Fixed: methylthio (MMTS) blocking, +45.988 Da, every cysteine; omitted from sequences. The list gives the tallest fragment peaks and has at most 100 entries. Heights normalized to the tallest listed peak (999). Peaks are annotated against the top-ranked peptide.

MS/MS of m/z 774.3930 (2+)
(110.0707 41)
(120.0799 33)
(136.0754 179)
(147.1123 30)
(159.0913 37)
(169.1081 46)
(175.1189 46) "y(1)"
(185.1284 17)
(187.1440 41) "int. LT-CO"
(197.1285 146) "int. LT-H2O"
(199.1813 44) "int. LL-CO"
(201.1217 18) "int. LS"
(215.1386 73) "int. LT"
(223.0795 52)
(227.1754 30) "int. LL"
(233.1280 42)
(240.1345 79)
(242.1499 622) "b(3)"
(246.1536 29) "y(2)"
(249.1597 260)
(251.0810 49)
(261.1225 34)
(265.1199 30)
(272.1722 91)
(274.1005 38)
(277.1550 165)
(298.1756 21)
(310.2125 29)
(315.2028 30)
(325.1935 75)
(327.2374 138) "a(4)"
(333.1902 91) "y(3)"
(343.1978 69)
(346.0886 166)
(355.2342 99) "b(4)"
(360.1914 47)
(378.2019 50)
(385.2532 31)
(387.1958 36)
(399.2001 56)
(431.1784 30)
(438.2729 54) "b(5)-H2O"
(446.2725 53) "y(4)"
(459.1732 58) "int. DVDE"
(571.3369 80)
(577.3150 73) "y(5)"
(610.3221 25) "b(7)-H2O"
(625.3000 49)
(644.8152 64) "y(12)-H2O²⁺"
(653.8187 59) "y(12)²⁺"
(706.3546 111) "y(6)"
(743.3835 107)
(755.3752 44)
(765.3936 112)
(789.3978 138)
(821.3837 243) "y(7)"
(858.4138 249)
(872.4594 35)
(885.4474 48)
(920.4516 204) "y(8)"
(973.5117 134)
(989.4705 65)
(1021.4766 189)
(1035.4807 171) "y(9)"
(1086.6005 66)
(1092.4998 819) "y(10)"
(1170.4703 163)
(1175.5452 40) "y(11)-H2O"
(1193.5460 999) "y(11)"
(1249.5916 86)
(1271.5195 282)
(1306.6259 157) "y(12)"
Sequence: AGLLTGDVDEMLSAR
Confidence: 99%
Modifications: none; Elemental formula: C64H110N18O24S; Theoretical neutral mass: 1546.7661 Da; Precursor mass error: +3.4 ppm

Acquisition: Source organism: Heligmosomoides polygyrus bakeri. The sample: material: excretory-secretory products; time: L4 stage (6 days post infection). Cleavage enzyme: trypsin. Instrument for these spectra: LTQ Orbitrap Elite.